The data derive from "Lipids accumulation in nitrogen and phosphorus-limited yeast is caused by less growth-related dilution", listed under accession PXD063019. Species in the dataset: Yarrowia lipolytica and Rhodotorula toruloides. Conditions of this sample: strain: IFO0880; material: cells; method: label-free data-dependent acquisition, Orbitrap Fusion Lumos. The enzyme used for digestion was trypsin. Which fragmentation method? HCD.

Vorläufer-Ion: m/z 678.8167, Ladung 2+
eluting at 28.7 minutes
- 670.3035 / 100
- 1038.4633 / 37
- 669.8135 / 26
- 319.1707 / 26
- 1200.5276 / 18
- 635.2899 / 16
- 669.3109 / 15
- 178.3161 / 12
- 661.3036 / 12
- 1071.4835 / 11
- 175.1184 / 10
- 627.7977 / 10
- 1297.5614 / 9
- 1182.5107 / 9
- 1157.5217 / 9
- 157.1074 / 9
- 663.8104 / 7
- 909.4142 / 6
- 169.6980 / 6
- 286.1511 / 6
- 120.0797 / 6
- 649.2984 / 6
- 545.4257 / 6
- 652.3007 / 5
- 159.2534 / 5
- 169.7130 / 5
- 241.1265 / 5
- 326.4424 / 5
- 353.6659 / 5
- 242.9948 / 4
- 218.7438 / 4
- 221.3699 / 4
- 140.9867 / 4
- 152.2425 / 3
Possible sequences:
* RESFGQGFEGSR: almost certain
PTMs: none
Matched intensity: 64%
Bonds covered: 6 of 11
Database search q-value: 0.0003
Measured neutral mass: 1355.619 Da
Residues the ladder does not order: S3-Q6, G7-F8, G10-S11
Assignments: precursor-NH3++ at 670.3035, b9 at 1038.4633, precursor-H2O++ at 669.8135, y3 at 319.1707, y11 at 1200.5276, y10 at 1071.4835, y1 at 175.1184, b11 at 1182.5107, y1-H2O at 157.1074, b8 at 909.4142, b2 at 286.1511, imm. F at 120.0797, y6 at 652.3007